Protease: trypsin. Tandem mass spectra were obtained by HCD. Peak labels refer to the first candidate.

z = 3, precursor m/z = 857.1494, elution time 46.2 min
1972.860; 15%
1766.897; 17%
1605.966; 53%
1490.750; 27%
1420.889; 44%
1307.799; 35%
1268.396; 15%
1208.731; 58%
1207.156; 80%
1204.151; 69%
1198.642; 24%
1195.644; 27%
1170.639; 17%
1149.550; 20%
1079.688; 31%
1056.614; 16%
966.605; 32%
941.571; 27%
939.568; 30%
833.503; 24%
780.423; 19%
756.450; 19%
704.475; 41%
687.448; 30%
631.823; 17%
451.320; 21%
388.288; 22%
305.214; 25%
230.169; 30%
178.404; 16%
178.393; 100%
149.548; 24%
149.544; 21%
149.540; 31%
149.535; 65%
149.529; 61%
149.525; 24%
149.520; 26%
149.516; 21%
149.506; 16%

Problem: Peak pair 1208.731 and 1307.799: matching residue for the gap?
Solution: The gap equals 99.068 and corresponds to valine (V), which has a residue mass of 99.068.

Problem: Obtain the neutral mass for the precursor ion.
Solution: Evaluating 3 × (m/z − 1.00728) gives 2568.426 Da.

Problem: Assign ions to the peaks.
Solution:
intact tag: 305.214
y1: 451.320
b8++: 631.823
y3-NH3: 687.448
y3: 704.475
y14+++: 756.450
y5: 966.605
y6: 1079.688
b7: 1149.550
y7: 1208.731
y8: 1307.799
y9: 1420.889
b10: 1490.750
y11: 1605.966
b12: 1766.897

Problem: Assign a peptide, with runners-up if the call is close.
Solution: (ac)-MENDK(tmtpro)GQLVELYVPRK(tmtpro) (0.99)